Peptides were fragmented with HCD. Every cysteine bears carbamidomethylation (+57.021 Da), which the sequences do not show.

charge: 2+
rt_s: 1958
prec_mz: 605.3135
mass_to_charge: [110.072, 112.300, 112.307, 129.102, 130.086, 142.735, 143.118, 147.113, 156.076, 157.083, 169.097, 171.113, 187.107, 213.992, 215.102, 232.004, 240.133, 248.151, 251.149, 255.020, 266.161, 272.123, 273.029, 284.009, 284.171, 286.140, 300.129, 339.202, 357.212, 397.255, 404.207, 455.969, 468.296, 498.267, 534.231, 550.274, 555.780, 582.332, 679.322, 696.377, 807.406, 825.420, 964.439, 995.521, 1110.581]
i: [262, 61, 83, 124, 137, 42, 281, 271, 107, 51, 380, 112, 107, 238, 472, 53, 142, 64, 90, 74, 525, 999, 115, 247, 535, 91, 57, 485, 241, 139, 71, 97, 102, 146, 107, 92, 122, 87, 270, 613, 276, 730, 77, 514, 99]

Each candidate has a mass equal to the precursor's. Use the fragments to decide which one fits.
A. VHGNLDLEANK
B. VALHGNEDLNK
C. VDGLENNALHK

Answer: C

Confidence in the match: very high
Peak annotations:
| m/z | ion |
|---|---|
| 110.072 | immonium H |
| 129.102 | y1-18 |
| 130.086 | y1-17 |
| 143.118 | internal-GL-28 |
| 147.113 | y1 |
| 171.113 | internal-GL |
| 187.107 | a2 |
| 215.102 | b2 |
| 251.149 | internal-LH |
| 266.161 | y2-18 |
| 272.123 | b3 |
| 284.171 | y2 |
| 286.140 | internal-DGL |
| 300.129 | internal-NNA |
| 397.255 | y3 |
| 404.207 | y7-18^2 |
| 468.296 | y4 |
| 498.267 | y9^2 |
| 555.780 | y10^2 |
| 582.332 | y5 |
| 696.377 | y6 |
| 807.406 | y7-18 |
| 825.420 | y7 |
| 995.521 | y9 |